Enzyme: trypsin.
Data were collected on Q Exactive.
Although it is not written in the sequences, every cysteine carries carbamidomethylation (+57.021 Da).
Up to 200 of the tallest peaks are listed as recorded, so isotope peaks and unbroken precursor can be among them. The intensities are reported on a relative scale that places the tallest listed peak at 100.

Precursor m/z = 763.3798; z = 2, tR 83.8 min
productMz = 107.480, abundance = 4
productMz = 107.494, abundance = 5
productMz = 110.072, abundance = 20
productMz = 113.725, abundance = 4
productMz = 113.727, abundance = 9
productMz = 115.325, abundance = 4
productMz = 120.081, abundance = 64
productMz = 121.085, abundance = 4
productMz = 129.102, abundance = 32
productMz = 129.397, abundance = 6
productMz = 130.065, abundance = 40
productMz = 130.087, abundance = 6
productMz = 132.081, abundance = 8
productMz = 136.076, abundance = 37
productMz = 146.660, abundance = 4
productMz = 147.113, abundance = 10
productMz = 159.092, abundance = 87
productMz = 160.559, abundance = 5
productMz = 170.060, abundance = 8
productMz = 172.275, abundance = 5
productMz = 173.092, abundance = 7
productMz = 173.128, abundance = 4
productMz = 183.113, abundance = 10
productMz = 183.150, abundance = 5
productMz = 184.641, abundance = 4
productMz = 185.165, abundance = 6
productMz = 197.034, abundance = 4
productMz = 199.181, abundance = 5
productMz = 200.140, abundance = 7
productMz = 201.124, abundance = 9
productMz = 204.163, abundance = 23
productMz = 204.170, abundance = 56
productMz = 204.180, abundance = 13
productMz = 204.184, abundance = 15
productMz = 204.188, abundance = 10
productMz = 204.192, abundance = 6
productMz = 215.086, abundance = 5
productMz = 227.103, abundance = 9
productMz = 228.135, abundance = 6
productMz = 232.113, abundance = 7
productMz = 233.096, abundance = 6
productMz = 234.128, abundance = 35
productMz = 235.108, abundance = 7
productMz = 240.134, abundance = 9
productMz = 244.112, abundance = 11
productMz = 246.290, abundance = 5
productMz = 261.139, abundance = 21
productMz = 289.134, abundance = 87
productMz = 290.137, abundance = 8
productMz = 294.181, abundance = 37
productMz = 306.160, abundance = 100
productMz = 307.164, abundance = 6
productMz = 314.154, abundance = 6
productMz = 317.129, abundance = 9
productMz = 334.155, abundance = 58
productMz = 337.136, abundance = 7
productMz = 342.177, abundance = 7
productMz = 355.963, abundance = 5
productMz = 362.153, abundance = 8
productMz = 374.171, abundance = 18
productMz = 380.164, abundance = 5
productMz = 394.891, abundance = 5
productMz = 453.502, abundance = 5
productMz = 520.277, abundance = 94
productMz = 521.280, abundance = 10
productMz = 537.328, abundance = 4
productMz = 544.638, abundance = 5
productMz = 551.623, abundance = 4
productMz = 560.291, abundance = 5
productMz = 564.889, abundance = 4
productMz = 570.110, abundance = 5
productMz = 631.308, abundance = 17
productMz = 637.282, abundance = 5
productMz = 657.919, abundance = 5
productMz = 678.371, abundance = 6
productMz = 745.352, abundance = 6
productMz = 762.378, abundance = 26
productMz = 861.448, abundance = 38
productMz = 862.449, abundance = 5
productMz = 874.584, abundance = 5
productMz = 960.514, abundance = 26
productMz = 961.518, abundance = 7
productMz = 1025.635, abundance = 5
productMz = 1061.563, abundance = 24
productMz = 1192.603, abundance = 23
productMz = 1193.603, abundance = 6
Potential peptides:
  WFMTVVNQPEFK	0.99
Precursor error: +1.0 ppm
Matched intensity: 54%
Bond coverage: 7 of 11
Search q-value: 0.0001
Interpreted peaks:
imm. F 120.08
imm. F isotope 121.09
y1-18 129.10
y1-17 130.09
y1 147.11
imm. W 159.09
internal-TV-28 173.13
internal-TV-18 183.11
internal-TV 201.12
internal-MT-18 215.09
internal-PE 227.10
internal-MT 233.10
y2 294.18
a2 306.16
a2 isotope 307.16
b2 334.16
internal-VNQ 342.18
internal-FMT-18 362.15
internal-PEF 374.17
internal-FMT 380.16
y4 520.28
y4 isotope 521.28
y5-17 631.31
y6-17 745.35
y7 861.45
y7 isotope 862.45
y8 960.51
y8 isotope 961.52
y9 1061.56
y10 1192.60
y10 isotope 1193.60